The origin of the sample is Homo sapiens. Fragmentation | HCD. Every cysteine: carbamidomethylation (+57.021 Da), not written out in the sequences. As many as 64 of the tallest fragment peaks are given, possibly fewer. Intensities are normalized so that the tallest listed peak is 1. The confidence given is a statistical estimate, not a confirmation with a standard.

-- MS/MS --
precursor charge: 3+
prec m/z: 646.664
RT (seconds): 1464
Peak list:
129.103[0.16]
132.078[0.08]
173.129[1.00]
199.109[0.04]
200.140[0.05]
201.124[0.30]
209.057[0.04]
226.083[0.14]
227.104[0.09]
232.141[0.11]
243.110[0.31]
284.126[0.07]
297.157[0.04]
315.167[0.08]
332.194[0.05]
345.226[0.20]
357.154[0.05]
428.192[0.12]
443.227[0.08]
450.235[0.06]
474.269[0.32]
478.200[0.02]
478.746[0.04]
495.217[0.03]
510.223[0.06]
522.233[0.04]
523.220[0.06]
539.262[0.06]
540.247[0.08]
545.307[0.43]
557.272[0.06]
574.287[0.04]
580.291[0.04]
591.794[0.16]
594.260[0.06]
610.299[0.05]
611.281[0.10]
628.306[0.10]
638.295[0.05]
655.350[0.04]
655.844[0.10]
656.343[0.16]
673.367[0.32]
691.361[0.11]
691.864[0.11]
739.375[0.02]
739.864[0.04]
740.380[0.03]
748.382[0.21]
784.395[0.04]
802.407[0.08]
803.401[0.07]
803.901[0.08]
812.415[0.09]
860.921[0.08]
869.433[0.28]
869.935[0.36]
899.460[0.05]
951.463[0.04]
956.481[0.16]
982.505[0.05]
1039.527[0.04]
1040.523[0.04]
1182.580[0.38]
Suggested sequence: SLNQNAKPEGPEQAELGR (prob. 99%)
Mods: none | Formula: C80H132N26O30 | Monoisotopic mass: 1936.9603 Da | Share of listed intensity explained: 89% | Source protein: B-cell lymphoma 6 protein (BCL6, P41182) | Residues: 385-402
Matched peaks: 173.129 -> a2; 199.109 -> internal PE-28; 200.140 -> internal AK; 201.124 -> b2; 227.104 -> internal PE; 232.141 -> y2; 243.110 -> internal NQ; 284.126 -> internal PEG; 297.157 -> b3-18; 315.167 -> b3; 345.226 -> y3; 357.154 -> internal NQN; 428.192 -> internal NQNA; 443.227 -> b4; 450.235 -> y8(2+); 474.269 -> y4; 478.746 -> y9(2+); 510.223 -> internal PEGPE; 539.262 -> b5-18; 540.247 -> b5-17; 545.307 -> y5; 557.272 -> b5; 591.794 -> y11(2+); 610.299 -> b6-18; 611.281 -> b6-17; 628.306 -> b6; 655.350 -> y6-18; 655.844 -> y12(2+); 656.343 -> y6-17; 673.367 -> y6; 691.361 -> y13(2+); 691.864 -> y13(2+) iso1; 739.375 -> b7-17; 739.864 -> y14-17(2+); 748.382 -> y14(2+); 784.395 -> y7-18; 802.407 -> y7; 803.401 -> y15-18(2+); 803.901 -> y15-17(2+); 812.415 -> y15(2+); 860.921 -> y16-17(2+); 869.433 -> y16(2+); 869.935 -> y16(2+) iso1; 899.460 -> y8; 956.481 -> y9; 982.505 -> b9; 1039.527 -> b10; 1040.523 -> b10 iso1; 1182.580 -> y11